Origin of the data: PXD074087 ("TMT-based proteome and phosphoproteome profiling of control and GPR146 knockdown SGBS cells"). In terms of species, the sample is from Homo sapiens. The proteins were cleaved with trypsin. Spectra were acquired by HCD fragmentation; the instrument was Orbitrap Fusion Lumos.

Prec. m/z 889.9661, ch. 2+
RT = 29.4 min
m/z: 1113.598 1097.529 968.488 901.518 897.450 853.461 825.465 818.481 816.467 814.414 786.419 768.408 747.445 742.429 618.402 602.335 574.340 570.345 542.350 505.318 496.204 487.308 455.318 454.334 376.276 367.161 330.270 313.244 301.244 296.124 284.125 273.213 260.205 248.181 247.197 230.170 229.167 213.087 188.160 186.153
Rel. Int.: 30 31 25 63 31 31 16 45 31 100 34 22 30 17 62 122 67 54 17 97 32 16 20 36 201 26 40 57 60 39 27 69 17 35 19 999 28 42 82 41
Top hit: (ac)-SDK(tmt)PDM(ox)AEIEK(tmt)
Estimated confidence: near certain, 99%
Could also be: none in contention
Molecular formula: C70[13C]8H129N15[15N]2O27S
Precursor mass error: +0.2 ppm
Matched intensity: 71%
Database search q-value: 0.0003
Protein match: Thymosin beta-4 (TMSB4X, P62328)
Location: 2-12
Organism: Homo sapiens
Measured neutral mass: 1777.918 Da
Peak assignments: tag ion = 230.170, y1 = 376.276, b3 = 602.335, b5 = 814.414, y2 = 505.318, a3 = 574.340, y6-CH4SO = 901.518, y3 = 618.402, int(DK(tmt)P) = 570.345, y5 = 818.481, a5 = 786.419, b8-CH4SO = 1097.529, b6-CH4SO = 897.450, y8-CH4SO = 1113.598, y4 = 747.445, b7-CH4SO = 968.488, y2-H2O = 487.308